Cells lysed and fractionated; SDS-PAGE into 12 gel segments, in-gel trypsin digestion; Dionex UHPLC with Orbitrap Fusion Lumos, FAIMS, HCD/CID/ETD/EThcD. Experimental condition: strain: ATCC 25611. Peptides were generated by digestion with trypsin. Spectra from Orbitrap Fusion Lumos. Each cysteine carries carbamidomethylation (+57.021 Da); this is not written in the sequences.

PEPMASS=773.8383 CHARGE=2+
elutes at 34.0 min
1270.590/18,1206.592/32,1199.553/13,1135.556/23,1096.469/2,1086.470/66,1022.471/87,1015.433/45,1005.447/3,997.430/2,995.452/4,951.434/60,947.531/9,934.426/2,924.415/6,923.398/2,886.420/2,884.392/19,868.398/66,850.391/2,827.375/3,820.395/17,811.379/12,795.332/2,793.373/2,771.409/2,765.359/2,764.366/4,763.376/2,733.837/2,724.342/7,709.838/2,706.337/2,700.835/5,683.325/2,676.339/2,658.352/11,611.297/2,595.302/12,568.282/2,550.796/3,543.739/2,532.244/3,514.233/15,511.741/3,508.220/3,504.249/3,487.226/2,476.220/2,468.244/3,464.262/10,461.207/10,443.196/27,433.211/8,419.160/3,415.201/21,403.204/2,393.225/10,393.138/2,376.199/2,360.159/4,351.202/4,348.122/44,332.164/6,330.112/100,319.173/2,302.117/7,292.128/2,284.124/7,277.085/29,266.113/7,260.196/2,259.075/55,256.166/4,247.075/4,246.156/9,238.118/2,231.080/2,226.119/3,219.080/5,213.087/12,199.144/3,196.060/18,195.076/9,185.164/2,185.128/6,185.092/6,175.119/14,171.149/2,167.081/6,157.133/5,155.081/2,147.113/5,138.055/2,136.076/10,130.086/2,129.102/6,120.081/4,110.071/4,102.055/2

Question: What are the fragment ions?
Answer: 175.12 = y1, 246.16 = y2, 393.23 = y3, 464.26 = y4, 595.30 = y5, 724.34 = y6, 811.38 = y7, 868.40 = y8, 1015.43 = y9, 508.22 = y9²⁺, 1086.47 = y10, 543.74 = y10²⁺, 1199.55 = y11, 1270.59 = y12, 277.09 = b2, 348.12 = b3, 461.21 = b4, 532.24 = b5, 376.20 = y3-NH3, 706.34 = y6-H2O, 793.37 = y7-H2O, 850.39 = y8-H2O, 951.43 = y9-CH4SO, 997.43 = y9-H2O, 476.22 = y9-CH4SO²⁺, 1022.47 = y10-CH4SO, 511.74 = y10-CH4SO²⁺, 1135.56 = y11-CH4SO, 1206.59 = y12-CH4SO, 213.09 = b2-CH4SO, 259.08 = b2-H2O, 284.12 = b3-CH4SO, 330.11 = b3-H2O, 443.20 = b4-H2O, 468.24 = b5-CH4SO, 514.23 = b5-H2O, 102.06 = a1, 433.21 = a4, 504.25 = a5, 157.13 = int. AL-CO, 185.13 = int. AL, 219.08 = int. M[Oxidation]A, 256.17 = int. ALA, 332.16 = int. M[Oxidation]AL, 403.20 = int. M[Oxidation]ALA, 419.16 = int. SEMA, 120.08 = F immonium

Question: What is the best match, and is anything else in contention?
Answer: EM[Oxidation]ALAM[Oxidation]GSEMAFAR
Certainty: 99%
Not ruled out: none in contention

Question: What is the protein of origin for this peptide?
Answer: Lysosomal dipeptide transporter MFSD1 (CTM59_02965, A0A2M8TMD5), residues 178 to 191 (shared; other genes: 5).